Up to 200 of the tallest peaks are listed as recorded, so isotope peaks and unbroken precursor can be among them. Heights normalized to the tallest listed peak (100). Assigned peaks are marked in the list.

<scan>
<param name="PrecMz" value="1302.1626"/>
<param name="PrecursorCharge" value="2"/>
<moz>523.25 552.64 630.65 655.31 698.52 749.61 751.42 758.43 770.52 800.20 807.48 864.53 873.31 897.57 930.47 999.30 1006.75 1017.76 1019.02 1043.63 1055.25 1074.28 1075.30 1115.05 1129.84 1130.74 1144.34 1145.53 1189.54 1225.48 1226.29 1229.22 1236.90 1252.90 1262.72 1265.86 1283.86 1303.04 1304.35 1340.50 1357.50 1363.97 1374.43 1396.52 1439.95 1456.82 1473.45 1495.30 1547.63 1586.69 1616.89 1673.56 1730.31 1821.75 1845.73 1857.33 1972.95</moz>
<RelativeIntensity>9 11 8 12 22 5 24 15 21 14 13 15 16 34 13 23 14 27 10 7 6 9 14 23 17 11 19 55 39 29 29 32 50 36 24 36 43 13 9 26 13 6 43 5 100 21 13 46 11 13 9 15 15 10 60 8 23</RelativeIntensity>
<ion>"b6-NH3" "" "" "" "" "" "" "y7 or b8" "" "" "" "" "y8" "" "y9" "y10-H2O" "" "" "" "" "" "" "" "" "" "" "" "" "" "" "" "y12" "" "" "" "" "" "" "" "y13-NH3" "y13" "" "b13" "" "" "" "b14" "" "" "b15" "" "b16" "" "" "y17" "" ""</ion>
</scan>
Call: NAVLAAM(+15.99)AEM(+15.99)VLQVLSGDQLEAAAR, probability 90%
Mods: oxidation on M7 and oxidation on M10 | Explained intensity: 23% | Bonds covered: 7 of 24 | Taxon: Homo sapiens | Residues the ladder does not order: N1-A8, E9-L12, D18-R25

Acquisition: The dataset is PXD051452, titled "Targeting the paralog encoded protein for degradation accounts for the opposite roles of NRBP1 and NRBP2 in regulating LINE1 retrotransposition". The material is from Homo sapiens. Experimental condition: strain: MCF-7; material: cells; extract: immunoprecipitate, in-gel trypsin digest. Digestion was done with trypsin. Fragment m/z values are accurate only to about 0.5.